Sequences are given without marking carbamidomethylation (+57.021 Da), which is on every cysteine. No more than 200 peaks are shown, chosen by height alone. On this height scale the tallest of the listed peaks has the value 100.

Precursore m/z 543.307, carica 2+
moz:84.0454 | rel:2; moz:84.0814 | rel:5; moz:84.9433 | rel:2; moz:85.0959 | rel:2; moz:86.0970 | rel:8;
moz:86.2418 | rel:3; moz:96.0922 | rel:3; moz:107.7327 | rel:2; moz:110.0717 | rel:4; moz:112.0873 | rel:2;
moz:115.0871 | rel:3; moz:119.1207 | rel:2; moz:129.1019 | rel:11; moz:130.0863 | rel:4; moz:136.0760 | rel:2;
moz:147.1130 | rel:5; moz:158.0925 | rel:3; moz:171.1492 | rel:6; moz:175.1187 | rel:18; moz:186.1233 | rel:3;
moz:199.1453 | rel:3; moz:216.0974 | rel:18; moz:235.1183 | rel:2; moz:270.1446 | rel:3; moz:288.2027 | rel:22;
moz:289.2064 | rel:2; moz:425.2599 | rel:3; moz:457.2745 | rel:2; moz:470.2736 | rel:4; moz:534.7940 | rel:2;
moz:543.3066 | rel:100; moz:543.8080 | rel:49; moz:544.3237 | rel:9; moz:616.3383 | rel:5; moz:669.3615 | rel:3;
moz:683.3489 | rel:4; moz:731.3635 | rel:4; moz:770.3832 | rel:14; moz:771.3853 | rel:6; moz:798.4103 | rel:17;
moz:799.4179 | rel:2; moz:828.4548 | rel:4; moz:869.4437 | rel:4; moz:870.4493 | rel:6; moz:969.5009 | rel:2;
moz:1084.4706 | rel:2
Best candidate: VVRDQAELR
Reliability: 0.99
Modifications: none
Explained intensity: 70%
Cleavages seen: 6 of 8
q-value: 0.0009
Precursor neutral mass: 1084.599 Da
Residues the ladder does not order: Q5-A6
Annotated peaks:
* 84.0454 = immonium E-H2O
* 86.0970 = immonium L/I
* 112.0873 = immonium R-NH3
* 158.0925 = y1-NH3
* 171.1492 = a2
* 175.1187 = y1
* 199.1453 = b2
* 288.2027 = y2
* 289.2064 = y2+i
* 470.2736 = b4
* 534.7940 = prec-NH3^2
* 543.3066 = prec^2
* 543.8080 = prec^2+i
* 616.3383 = y5
* 669.3615 = b6
* 731.3635 = y6
* 798.4103 = b7
* 799.4179 = b7+i
* 869.4437 = y7-H2O
* 870.4493 = y7-NH3
* 969.5009 = y8-NH3

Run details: The sample was sourced from Aspergillus brasiliensis CBS 101740. Sample conditions: strain: CBS 101740; material: conidia; treatment: pulsed light; dose: 1.24 J/cm2. The proteins had been digested by trypsin. The instrument used was Q Exactive HF.